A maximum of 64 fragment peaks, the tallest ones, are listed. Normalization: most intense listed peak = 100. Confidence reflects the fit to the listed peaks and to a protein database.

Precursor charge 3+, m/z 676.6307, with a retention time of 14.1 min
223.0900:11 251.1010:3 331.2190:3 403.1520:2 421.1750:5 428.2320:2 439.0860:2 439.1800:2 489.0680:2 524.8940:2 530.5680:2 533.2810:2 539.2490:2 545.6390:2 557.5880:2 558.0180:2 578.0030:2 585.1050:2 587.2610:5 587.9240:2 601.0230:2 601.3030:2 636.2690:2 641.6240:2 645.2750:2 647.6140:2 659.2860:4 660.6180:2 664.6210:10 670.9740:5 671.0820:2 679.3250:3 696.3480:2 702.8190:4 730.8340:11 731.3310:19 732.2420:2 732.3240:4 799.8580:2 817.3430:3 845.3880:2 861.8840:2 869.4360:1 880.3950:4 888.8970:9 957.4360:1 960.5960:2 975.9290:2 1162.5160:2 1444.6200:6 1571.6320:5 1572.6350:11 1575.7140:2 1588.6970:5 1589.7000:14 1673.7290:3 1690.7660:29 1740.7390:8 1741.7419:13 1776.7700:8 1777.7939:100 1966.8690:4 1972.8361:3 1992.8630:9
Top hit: SYSTQGQNSTYDYSN[+0.9840]RR, high, 95%
PTMs: deamidation on N15
Precursor error: +4.2 ppm
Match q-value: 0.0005
From protein: Vitellogenin II (SAMN05444388_102518, A0A1M5JG88)
Species: Flavobacterium johnsoniae
Fragment ions:
223.0900 11 unassigned
251.1010 3 b2
331.2190 3 y2
403.1520 2 unassigned
421.1750 5 b4-H2O
428.2320 2 unassigned
439.0860 2 unassigned
439.1800 2 b4
489.0680 2 unassigned
524.8940 2 unassigned
530.5680 2 unassigned
533.2810 2 y4
539.2490 2 unassigned
545.6390 2 unassigned
557.5880 2 unassigned
558.0180 2 unassigned
578.0030 2 unassigned
585.1050 2 unassigned
587.2610 5 unassigned
587.9240 2 unassigned
601.0230 2 unassigned
601.3030 2 unassigned
636.2690 2 unassigned
641.6240 2 unassigned
645.2750 2 unassigned
647.6140 2 unassigned
659.2860 4 unassigned
660.6180 2 unassigned
664.6210 10 unassigned
670.9740 5 unassigned
671.0820 2 unassigned
679.3250 3 y5-NH3
696.3480 2 y5
702.8190 4 y11^2
730.8340 11 unassigned
731.3310 19 y12^2
732.2420 2 unassigned
732.3240 4 unassigned
799.8580 2 unassigned
817.3430 3 unassigned
845.3880 2 unassigned
861.8840 2 unassigned
869.4360 1 unassigned
880.3950 4 y15-H2O^2
888.8970 9 unassigned
957.4360 1 unassigned
960.5960 2 unassigned
975.9290 2 unassigned
1162.5160 2 y9
1444.6200 6 y12-NH3
1571.6320 5 unassigned
1572.6350 11 unassigned
1575.7140 2 unassigned
1588.6970 5 unassigned
1589.7000 14 y13
1673.7290 3 y14-NH3
1690.7660 29 y14
1740.7390 8 unassigned
1741.7419 13 unassigned
1776.7700 8 unassigned
1777.7939 100 y15
1966.8690 4 unassigned
1972.8361 3 unassigned
1992.8630 9 unassigned

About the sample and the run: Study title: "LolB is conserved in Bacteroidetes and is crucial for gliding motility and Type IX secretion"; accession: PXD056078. The sample is from Flavobacterium johnsoniae. Digested with trypsin. The mass spectrometer used for acquisition was timsTOF Pro.